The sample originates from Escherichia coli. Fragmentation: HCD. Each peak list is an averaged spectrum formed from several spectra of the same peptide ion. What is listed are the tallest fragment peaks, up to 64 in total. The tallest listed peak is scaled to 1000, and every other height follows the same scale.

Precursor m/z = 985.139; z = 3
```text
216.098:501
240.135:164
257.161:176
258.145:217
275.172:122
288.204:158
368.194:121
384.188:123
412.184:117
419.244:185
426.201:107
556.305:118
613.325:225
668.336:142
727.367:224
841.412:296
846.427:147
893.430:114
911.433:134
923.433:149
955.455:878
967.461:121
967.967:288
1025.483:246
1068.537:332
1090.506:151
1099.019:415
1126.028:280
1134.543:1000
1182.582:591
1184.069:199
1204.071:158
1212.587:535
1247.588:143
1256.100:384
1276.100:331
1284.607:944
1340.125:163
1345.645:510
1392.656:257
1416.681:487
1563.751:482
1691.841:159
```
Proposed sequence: GLSQGSGVAFDNEKFAYNINNNGHMLR, very strong, 99%
Molecular formula: C127H193N39O41S
Calculated monoisotopic mass: 2952.3937 Da
Share of listed intensity explained: 90%
Cleavages seen: 22 of 26
From protein: Maltoporin (lamB, P02943)
What each peak is:
```text
216.098:501 (internal SQ)
240.135:164 (b3-H2O)
257.161:176 (unassigned)
258.145:217 (b3)
275.172:122 (unassigned)
288.204:158 (y2)
368.194:121 (b4-H2O)
384.188:123 (unassigned)
412.184:117 (unassigned)
419.244:185 (y3)
426.201:107 (b5-NH3)
556.305:118 (y4)
613.325:225 (y5)
668.336:142 (b8-H2O)
727.367:224 (y6)
841.412:296 (y7)
846.427:147 (y14^2)
893.430:114 (unassigned)
911.433:134 (unassigned)
923.433:149 (unassigned)
955.455:878 (y8)
967.461:121 (unassigned)
967.967:288 (y16^2)
1025.483:246 (y17^2)
1068.537:332 (y9)
1090.506:151 (y18-NH3^2)
1099.019:415 (y18^2)
1126.028:280 (y19-NH3^2)
1134.543:1000 (y19^2)
1182.582:591 (y10)
1184.069:199 (y20^2)
1204.071:158 (y21-NH3^2)
1212.587:535 (y21^2)
1247.588:143 (y22-NH3^2)
1256.100:384 (y22^2)
1276.100:331 (y23-NH3^2)
1284.607:944 (y23^2)
1340.125:163 (y24-NH3^2)
1345.645:510 (y11)
1392.656:257 (unassigned)
1416.681:487 (y12)
1563.751:482 (y13)
1691.841:159 (y14)
```